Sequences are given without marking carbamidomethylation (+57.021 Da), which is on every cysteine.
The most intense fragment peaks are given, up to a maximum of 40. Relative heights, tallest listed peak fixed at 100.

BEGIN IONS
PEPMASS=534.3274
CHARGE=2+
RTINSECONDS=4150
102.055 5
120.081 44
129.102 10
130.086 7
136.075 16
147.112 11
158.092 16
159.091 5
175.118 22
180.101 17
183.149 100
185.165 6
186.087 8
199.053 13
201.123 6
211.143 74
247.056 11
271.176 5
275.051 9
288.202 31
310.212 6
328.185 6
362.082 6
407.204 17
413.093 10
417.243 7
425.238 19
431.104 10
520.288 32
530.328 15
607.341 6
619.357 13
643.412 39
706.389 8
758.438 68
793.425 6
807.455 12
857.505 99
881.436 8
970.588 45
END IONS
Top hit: PLVDILEIR (confidence 99%)
Formula: C49H86N12O14
Calculated mass: 1066.6386 Da
Error: +1.5 ppm
Intensity explained: 66%
Bond coverage: 8 of 8
Neutral mass: 1066.640 Da
Termini: one end was not made by the enzyme
Order not shown by the fragments: none
Matched peaks:
175.118 → y1
288.202 → y2
417.243 → y3
530.328 → y4
643.412 → y5
758.438 → y6
857.505 → y7
970.588 → y8
211.143 → b2
310.212 → b3
425.238 → b4
158.092 → y1-NH3
271.176 → y2-NH3
183.149 → a2
328.185 → internal LVD
102.055 → imm E

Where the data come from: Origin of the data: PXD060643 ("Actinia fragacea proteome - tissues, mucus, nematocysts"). Taxonomy: Actinia fragacea. The peptides come from proteins digested with trypsin. Which instrument? Q Exactive HF.